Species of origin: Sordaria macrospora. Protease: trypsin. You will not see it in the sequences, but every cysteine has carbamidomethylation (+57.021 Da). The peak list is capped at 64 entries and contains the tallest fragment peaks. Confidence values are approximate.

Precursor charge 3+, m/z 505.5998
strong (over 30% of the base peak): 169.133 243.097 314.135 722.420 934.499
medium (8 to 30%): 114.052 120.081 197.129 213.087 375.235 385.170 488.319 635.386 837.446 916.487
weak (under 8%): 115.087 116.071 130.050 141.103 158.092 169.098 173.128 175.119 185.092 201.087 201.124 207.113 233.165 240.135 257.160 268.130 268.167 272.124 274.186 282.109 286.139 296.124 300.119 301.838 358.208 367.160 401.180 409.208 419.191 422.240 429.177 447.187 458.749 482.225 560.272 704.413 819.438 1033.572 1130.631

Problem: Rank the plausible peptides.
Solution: [+42.0106]-AEAAPVPDSFITVR [99%]

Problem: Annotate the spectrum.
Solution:
y(8)	934.499
b(3)	314.135
b(2)	243.097
y(6)	722.420
int. PV-CO	169.133
y(4)	488.319
y(3)	375.235
y(7)	837.446
immonium F	120.081
b(4)	385.170
int. PV	197.129
int. PD	213.087
y(8)-H2O	916.487
y(5)	635.386
y(1)	175.119
int. PDS	300.119
int. AP	169.098
int. PD-CO	185.092
y(8)-H2O++	458.749
y(9)	1033.572
int. PDS-H2O	282.109
y(10)	1130.631
int. AAP	240.135
y(2)	274.186
int. AP-CO	141.103
a(3)	286.139
int. PDSF	447.187
b(4)-H2O	367.160
y(7)-H2O	819.438
int. PVPD	409.208
b(3)-H2O	296.124
int. APV	268.167
int. EA	201.087
int. EAA	272.124
int. TV-CO	173.128
b(5)	482.225
y(6)-H2O	704.413
int. TV	201.124
y(3)-NH3	358.208
y(1)-NH3	158.092
y(2)-NH3	257.160
int. PDSFI	560.272

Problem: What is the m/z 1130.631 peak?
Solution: The peak at m/z 1130.631 belongs to y(10), i.e. the last 10 residues (PVPDSFITVR), charge 1+.